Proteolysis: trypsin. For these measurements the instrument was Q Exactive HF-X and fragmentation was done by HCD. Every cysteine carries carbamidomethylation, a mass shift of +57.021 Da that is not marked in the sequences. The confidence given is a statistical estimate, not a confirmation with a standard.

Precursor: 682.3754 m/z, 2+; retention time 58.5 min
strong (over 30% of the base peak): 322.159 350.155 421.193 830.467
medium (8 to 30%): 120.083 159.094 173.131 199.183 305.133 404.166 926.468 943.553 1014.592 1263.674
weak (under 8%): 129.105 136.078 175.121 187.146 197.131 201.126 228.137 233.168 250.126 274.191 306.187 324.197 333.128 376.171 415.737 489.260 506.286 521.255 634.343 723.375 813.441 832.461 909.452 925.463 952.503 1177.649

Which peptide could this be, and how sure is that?
1. WYAIPVITNMR | 99%

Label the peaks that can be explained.
m/z 136.078: imm. Y
m/z 159.094: imm. W
m/z 175.121: y1
m/z 197.131: PV internal
m/z 322.159: a2
m/z 350.155: b2
m/z 415.737: y7 2+
m/z 421.193: b3
m/z 521.255: y4
m/z 634.343: y5
m/z 813.441: y7-NH3
m/z 830.467: y7
m/z 943.553: y8
m/z 1014.592: y9
m/z 1177.649: y10

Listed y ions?
y1, y4, y5, y7, y8, y9 and y10.